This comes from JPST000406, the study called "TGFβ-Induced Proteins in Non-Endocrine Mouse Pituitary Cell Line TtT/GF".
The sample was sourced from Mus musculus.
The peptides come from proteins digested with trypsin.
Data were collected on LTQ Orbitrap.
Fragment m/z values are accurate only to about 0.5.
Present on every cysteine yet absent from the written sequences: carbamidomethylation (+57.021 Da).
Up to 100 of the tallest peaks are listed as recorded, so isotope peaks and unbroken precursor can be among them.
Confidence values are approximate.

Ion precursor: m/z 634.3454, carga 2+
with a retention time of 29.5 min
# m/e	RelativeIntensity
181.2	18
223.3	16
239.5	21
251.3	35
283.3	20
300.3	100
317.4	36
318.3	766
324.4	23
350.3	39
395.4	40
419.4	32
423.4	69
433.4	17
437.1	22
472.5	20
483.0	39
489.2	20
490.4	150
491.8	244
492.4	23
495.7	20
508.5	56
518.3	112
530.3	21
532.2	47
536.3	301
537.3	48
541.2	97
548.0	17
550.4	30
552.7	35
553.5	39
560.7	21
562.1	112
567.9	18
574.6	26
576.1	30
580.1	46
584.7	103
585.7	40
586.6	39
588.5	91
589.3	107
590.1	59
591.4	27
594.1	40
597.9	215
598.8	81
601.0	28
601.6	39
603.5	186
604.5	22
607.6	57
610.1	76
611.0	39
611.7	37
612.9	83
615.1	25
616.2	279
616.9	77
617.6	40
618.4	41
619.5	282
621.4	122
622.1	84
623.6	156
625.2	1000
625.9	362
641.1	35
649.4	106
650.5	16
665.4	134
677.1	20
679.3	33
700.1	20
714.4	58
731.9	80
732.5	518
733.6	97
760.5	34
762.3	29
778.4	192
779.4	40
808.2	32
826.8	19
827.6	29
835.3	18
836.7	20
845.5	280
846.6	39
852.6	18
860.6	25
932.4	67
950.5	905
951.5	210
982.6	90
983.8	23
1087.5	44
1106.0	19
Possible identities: {"VSVHIIEGDHR[+6.0201]": "99%"}
Monoisotopic mass: 1266.6776 Da
Precursor mass error: -1.1 ppm
Matched intensity: 60%
Backbone bonds with an ion: 9 of 10
Protein match: Fatty acid synthase (Fasn, P19096)
Protein's organism: Mus musculus
Precursor neutral mass: 1266.676 Da
Order not shown by the fragments: G8-D9
Peaks accounted for:
181.2 → y1
300.3 → y2-H2O
318.3 → y2
395.4 → a4
490.4 → y4
491.8 → y8++
518.3 → b5-H2O
536.3 → b5
537.3 → b5 isotope
541.2 → y9++
584.7 → y10++
619.5 → y5
625.2 → precursor-H2O++
649.4 → b6
650.5 → b6 isotope
714.4 → y6-H2O
732.5 → y6
733.6 → y6 isotope
760.5 → b7-H2O
778.4 → b7
779.4 → b7 isotope
845.5 → y7
846.6 → y7 isotope
950.5 → b9
951.5 → b9 isotope
982.6 → y8
983.8 → y8 isotope
1087.5 → b10